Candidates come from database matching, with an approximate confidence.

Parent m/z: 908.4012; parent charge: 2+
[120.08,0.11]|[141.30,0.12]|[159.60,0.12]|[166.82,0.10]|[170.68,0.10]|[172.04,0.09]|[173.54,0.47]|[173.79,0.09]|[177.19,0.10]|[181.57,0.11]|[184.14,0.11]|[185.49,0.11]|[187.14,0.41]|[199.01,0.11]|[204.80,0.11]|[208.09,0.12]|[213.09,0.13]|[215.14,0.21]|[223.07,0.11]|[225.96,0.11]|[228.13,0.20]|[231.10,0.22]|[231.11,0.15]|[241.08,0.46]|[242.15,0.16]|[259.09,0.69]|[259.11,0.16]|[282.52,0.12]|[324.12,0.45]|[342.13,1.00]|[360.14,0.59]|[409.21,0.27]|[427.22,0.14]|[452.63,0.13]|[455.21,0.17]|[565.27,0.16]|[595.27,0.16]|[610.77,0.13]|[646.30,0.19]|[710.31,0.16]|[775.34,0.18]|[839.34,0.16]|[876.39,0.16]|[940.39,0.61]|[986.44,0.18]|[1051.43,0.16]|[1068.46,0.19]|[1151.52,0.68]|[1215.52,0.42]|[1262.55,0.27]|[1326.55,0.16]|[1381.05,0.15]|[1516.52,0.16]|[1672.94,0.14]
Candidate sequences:
  EETIQFQTEDM[Oxidation]ETAK (confidence 0.99)
Modified residues: oxidation on M11; Matched intensity: 59%; Cleavages seen: 8 of 14; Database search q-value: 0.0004; Source protein: Tyrosine-protein phosphatase non-receptor type 21 (PTPN21, Q16825); Residues: 277-291
Ion assignments: {"120.08": "F immonium", "187.14": "TI-CO internal", "215.14": "TI internal", "231.10": "a2", "241.08": "b2-H2O", "242.15": "IQ internal", "259.09": "b2", "342.13": "b3-H2O", "360.14": "b3", "455.21": "b4-H2O", "595.27": "y5", "646.30": "y6-CH4SO", "710.31": "y6", "775.34": "y7-CH4SO", "839.34": "y7", "876.39": "y8-CH4SO", "940.39": "y8", "1051.43": "y9-NH3", "1068.46": "y9", "1151.52": "y10-CH4SO", "1215.52": "y10", "1326.55": "y11-NH3"}

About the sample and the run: The protease here was trypsin. MS/MS acquired on Orbitrap Fusion.